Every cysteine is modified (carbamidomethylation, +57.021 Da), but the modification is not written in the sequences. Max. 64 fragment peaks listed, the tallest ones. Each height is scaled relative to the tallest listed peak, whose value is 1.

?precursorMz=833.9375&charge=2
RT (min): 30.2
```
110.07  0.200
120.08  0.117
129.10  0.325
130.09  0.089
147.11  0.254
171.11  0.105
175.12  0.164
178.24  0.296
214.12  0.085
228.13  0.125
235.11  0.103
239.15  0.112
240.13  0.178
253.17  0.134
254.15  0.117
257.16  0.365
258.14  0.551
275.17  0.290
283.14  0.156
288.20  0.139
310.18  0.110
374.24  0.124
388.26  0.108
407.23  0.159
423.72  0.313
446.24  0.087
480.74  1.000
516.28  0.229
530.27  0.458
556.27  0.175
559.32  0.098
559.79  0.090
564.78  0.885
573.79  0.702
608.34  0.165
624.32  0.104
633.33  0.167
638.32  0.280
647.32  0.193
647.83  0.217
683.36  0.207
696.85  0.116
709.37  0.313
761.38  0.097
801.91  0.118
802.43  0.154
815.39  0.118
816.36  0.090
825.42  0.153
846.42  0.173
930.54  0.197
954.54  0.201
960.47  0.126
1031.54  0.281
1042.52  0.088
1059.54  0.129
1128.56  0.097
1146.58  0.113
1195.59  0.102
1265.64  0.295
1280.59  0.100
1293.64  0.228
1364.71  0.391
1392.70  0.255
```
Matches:
1. LRYFEHNVSFVQK (very strong)
PTMs: none
Molecular formula: C78H115N21O20
Calculated mass: 1665.8627 Da
Precursor error: -1.4 ppm
Explained intensity: 70%
Cleavages seen: 8 of 12
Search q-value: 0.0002
Observed mass: 1665.860 Da
Assignments:
m/z 480.74: b7++
m/z 564.78: b9-H2O++
m/z 573.79: b9++
m/z 258.14: y2-NH3+
m/z 530.27: b8++
m/z 1364.71: a11+
m/z 257.16: y2-H2O+
m/z 129.10: y1-H2O+
m/z 423.72: b6++
m/z 709.37: b5+
m/z 1265.64: a10+
m/z 275.17: y2+
m/z 1031.54: a8+
m/z 638.32: b10-H2O++
m/z 1392.70: b11+
m/z 147.11: y1+
m/z 1293.64: b10+
m/z 647.83: b10++ M+1
m/z 110.07: imm H
m/z 647.32: b10++
m/z 846.42: b6+
m/z 608.34: y5+
m/z 825.42: precursor-NH3++
m/z 253.17: b2-NH3+
m/z 1059.54: b8+
m/z 960.47: b7+
m/z 228.13: int. VQ
m/z 374.24: y3+
m/z 120.08: imm F
m/z 696.85: b11++
m/z 1146.58: b9+
m/z 235.11: int. SF
m/z 1128.56: b9-H2O+
m/z 130.09: y1-NH3+
m/z 214.12: int. NV

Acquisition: Species sampled: Prevotella intermedia ATCC 25611 = DSM 20706. Sample details: strain: ATCC 25611; medium: brain-heart infusion and tryptic soy broth with hemin, vitamin K and cysteine; time: 24 h growth. Digested with trypsin. MS/MS acquired on Orbitrap Fusion Lumos.